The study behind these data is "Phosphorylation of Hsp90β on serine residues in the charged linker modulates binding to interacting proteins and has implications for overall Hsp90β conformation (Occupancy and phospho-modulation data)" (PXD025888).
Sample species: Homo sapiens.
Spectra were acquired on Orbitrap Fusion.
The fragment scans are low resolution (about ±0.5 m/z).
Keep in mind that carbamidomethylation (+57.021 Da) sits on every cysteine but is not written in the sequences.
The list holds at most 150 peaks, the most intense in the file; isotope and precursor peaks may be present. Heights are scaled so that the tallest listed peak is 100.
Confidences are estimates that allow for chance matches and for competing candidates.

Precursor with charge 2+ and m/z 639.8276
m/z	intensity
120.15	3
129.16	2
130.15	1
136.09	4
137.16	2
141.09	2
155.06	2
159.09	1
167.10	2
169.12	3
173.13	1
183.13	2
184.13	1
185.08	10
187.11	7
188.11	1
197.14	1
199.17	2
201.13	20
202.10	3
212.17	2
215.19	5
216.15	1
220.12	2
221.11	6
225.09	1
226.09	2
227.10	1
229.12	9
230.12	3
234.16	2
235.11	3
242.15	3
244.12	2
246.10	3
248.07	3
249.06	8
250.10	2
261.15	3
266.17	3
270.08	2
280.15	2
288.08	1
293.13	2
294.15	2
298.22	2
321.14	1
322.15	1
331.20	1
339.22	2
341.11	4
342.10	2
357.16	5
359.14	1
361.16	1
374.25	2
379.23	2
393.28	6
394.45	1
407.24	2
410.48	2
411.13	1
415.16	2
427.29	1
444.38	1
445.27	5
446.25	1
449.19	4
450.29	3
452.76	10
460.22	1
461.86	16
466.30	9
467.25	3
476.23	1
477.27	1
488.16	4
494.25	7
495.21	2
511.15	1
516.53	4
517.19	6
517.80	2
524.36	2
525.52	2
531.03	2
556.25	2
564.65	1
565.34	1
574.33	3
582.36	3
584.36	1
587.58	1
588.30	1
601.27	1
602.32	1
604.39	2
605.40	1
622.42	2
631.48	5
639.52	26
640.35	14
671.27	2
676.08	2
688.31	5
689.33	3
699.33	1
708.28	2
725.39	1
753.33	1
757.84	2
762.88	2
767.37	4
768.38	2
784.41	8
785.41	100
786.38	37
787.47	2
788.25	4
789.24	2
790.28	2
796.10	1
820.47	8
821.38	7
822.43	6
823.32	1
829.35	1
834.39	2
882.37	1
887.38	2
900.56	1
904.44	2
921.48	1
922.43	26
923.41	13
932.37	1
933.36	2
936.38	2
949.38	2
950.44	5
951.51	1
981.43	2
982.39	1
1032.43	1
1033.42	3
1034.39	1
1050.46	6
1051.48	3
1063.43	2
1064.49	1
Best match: DLQHPNEFIR(+10) [almost certain, 99%]
Modifications: a heavy SILAC label on R10
Theoretical neutral mass: 1277.6392 Da
Error: +1.1 ppm
Intensity explained: 47%
Backbone bonds with an ion: 6 of 9
Protein match: Coatomer subunit beta (COPB1, P53618)
Organism: Homo sapiens
Stretches of unproven order: D1-L2, P5-E7
Peak annotations:
- 120.15: imm F
- 185.08: y1
- 201.13: a2
- 229.12: b2
- 339.22: b3-H2O
- 357.16: b3
- 445.27: y3
- 446.25: y3 isotope
- 452.76: y7-H2O++
- 461.86: y7++
- 466.30: a4
- 494.25: b4
- 495.21: b4 isotope
- 671.27: y5-NH3
- 767.37: y6-H2O
- 785.41: y6
- 786.38: y6 isotope
- 904.44: y7-H2O
- 922.43: y7
- 923.41: y7 isotope
- 981.43: b8
- 982.39: b8 isotope
- 1050.46: y8
- 1051.48: y8 isotope